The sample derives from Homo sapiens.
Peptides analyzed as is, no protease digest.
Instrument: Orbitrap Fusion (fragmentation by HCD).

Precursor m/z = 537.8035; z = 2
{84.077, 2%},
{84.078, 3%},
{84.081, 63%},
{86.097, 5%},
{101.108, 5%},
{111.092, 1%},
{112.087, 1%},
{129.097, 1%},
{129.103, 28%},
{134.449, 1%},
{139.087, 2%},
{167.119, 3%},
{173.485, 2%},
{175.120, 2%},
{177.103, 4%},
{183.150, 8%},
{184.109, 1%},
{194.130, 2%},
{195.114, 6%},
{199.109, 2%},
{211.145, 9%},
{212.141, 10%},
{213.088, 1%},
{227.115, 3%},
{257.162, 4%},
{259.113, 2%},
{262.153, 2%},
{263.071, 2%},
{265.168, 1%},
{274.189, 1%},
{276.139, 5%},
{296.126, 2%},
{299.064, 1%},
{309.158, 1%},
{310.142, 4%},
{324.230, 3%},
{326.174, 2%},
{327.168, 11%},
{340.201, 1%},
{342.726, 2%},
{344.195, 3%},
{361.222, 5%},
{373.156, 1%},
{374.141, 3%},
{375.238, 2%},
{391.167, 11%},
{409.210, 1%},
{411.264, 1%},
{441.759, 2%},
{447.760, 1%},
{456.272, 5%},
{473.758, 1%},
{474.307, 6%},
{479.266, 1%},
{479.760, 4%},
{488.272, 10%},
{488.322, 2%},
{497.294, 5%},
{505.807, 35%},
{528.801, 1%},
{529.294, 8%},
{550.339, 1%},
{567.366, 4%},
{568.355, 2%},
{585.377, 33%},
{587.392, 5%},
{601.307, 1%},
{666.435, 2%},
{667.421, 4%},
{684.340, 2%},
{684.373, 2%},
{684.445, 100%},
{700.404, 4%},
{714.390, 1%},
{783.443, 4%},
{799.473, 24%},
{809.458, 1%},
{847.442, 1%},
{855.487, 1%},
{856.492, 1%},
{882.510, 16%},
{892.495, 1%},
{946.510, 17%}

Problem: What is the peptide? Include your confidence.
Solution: KM(ox)DPIISRV (confidence 99%)

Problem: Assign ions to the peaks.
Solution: 84.081 (Imm-K-NH3), 86.097 (Imm-L/I), 101.108 (a1), 112.087 (Imm-R-NH3), 183.150 (PI-CO internal), 211.145 (PI internal), 212.141 (b2-CH4SO), 213.088 (DP internal), 257.162 (y2-NH3), 259.113 (b2-NH3), 263.071 (M(ox)D internal), 274.189 (y2), 276.139 (b2), 324.230 (PII internal), 326.174 (DPI internal), 327.168 (b3-CH4SO), 342.726 (y6^2), 344.195 (y3-NH3), 361.222 (y3), 373.156 (b3-H2O), 374.141 (b3-NH3), 391.167 (b3), 411.264 (PIIS internal), 441.759 (y8-CH4SO^2), 473.758 (y8^2), 474.307 (y4), 479.266 (b8^2), 505.807 (precursor-CH4SO^2), 528.801 (precursor-H2O^2), 529.294 (precursor-NH3^2), 567.366 (PIISR internal), 587.392 (y5), 601.307 (b5), 666.435 (y6-H2O), 667.421 (y6-NH3), 684.445 (y6), 714.390 (b6), 799.473 (y7), 882.510 (y8-CH4SO), 946.510 (y8)

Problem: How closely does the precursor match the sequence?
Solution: The calculated m/z equals 537.8024; accordingly, the error equals +2.0 ppm.

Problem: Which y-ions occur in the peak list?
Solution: y2, y3, y4, y5, y6, y7 and y8.

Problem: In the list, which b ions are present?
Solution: b2, b3, b5, b6 and b8.